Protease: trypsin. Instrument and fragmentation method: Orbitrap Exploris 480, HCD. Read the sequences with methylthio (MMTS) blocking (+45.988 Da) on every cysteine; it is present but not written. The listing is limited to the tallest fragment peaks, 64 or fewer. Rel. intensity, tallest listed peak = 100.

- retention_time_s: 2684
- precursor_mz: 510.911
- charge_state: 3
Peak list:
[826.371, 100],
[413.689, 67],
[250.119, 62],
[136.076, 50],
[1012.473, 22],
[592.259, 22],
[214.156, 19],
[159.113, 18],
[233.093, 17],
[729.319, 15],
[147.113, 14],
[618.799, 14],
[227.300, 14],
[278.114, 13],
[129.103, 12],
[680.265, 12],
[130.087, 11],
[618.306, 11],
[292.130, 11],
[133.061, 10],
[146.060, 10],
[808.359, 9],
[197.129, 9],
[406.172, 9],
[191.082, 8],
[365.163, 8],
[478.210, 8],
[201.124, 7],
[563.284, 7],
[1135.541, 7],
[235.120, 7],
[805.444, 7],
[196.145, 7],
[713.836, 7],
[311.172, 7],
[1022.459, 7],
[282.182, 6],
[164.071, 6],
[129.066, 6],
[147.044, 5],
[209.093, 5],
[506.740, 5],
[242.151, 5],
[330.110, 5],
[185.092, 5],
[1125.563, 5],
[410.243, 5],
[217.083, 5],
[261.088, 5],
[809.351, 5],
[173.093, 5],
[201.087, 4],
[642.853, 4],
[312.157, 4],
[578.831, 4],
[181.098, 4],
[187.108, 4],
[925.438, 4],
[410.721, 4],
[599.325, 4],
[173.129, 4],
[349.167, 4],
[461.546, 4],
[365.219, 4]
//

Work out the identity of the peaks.
147.113 y1 +K; 478.210 y4 +ESD; 592.259 y5 +N; 729.319 y6 +H; 365.163 y6^2+; 826.371 y7 +P; 413.689 y7^2+; 925.438 y8 +V; 1012.473 y9 +S; 506.740 y9^2+; 1125.563 y10 +I; 563.284 y10^2+; 278.114 b2 +NY; 406.172 b3 +Q; 129.103 y1-H2O; 130.087 y1-NH3; 808.359 y7-H2O; 809.351 y7-NH3; 618.306 y11-H2O^2+; 618.799 y11-NH3^2+; 261.088 b2-NH3; 250.119 a2; 159.113 internal SV-CO; 173.129 internal IS-CO; 187.108 internal SV; 197.129 internal VP; 201.124 internal IS; 214.156 internal QI-CO; 217.083 internal ES; 235.120 internal PH; 242.151 internal QI; 292.130 internal YQ; 680.265 internal PHNESD; 136.076 imm. Y

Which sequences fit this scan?
NYQISVPHNESDK
Chance of being right: 99%

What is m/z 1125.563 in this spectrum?
The peak at m/z 1125.563 is y10: the last 10 residues (ISVPHNESDK), charge 1+.

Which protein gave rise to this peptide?
Ribosome biogenesis protein BRX1 homolog 1 (BRIX1-1, Q9LE16), residues 213 to 225; it is shared, with other genes numbering 4.

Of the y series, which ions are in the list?
y1, y4, y5, y6, y7, y8, y9 and y10.